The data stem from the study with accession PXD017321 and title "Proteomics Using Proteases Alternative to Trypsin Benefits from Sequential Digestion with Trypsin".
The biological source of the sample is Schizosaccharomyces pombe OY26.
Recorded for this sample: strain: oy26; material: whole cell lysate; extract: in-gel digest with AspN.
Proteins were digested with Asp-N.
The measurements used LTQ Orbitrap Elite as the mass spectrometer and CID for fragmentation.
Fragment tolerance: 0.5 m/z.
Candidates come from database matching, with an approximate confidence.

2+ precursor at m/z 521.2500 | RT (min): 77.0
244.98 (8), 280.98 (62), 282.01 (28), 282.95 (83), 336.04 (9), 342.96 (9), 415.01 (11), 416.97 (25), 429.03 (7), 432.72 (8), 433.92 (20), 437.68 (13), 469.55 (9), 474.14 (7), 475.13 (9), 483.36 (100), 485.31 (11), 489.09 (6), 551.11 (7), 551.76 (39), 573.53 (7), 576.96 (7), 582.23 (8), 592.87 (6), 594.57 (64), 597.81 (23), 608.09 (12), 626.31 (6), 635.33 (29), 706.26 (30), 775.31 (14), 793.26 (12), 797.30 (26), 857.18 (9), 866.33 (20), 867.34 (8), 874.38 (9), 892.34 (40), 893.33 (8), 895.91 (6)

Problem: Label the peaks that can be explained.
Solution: 244.98 is b2, 336.04 is y3, 582.23 is y5, 706.26 is b6, 775.31 is b7-H2O, 793.26 is b7, 797.30 is y7, 874.38 is b8-H2O, 892.34 is b8, 893.33 is b8 iso1

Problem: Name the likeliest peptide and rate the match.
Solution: {"DESKFVSVM": "very high, 99%"}

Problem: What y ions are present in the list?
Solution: y3, y5 and y7.